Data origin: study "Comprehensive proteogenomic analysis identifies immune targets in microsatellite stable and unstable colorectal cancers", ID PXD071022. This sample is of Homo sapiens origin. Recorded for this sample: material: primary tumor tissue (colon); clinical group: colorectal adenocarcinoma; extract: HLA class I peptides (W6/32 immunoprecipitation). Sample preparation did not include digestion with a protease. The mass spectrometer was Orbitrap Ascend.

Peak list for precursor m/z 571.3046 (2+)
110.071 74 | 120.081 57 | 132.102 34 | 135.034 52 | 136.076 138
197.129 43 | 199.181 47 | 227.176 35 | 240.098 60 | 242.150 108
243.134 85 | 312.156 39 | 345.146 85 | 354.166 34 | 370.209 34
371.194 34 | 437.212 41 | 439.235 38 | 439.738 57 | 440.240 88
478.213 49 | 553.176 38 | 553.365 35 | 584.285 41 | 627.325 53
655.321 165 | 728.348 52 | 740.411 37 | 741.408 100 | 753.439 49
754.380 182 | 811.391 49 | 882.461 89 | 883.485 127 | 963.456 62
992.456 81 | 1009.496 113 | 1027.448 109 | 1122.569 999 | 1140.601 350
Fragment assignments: {"y1+ +L": 132.102, "b4+": 437.212, "b5+ +F": 584.285, "b6+ +A": 655.321, "b7+ +V": 754.380, "b8+ +Q": 882.461, "y2-H2O+": 242.150, "y2-NH3+": 243.134, "y3-H2O+": 370.209, "y3-NH3+": 371.194, "a6+": 627.325, "immonium H": 110.071, "immonium F": 120.081}
First choice: VEHAFAVQQL (firm, 99%)
Modified residues: none
Monoisotopic mass: 1140.5928 Da
Precursor error: +1.7 ppm
Bonds covered: 6 of 9
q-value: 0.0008